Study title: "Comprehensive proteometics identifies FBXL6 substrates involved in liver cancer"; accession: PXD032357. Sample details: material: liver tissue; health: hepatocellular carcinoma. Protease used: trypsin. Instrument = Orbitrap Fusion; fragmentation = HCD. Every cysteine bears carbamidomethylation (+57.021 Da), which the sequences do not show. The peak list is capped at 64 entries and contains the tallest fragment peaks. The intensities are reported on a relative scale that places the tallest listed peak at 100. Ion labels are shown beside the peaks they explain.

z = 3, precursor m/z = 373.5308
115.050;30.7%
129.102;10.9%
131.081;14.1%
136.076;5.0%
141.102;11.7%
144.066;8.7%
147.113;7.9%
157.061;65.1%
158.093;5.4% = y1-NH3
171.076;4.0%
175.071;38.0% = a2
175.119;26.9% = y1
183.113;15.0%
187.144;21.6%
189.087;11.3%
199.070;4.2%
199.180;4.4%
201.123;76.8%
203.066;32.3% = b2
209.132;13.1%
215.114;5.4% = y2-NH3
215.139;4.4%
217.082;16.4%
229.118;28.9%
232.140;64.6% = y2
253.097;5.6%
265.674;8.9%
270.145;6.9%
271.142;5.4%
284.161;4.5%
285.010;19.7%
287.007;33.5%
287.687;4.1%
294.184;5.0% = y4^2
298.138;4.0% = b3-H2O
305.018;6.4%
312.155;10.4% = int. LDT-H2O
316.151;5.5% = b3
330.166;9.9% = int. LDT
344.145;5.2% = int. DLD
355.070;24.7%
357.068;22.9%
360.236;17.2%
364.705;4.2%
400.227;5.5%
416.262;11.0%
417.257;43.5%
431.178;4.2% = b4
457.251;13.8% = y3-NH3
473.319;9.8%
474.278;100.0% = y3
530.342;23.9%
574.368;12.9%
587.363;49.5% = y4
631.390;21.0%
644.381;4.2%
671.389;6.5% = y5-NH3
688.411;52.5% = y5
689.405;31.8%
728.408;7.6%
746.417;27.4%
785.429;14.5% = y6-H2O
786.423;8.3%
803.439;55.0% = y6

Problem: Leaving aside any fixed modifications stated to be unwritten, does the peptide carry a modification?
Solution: Yes, report a diglycine remnant of ubiquitin on K7.

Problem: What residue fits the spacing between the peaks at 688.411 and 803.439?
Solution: The distance between the peaks is 115.028, which fits the residue mass of aspartate (D), 115.027.

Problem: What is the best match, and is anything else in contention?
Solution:
1) SDLDTLK[GG]GR	very strong

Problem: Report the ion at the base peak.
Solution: The m/z 474.278 peak is y3, meaning the last 3 residues (KGR), charge 1+.

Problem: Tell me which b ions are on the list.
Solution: b2, b3 and b4.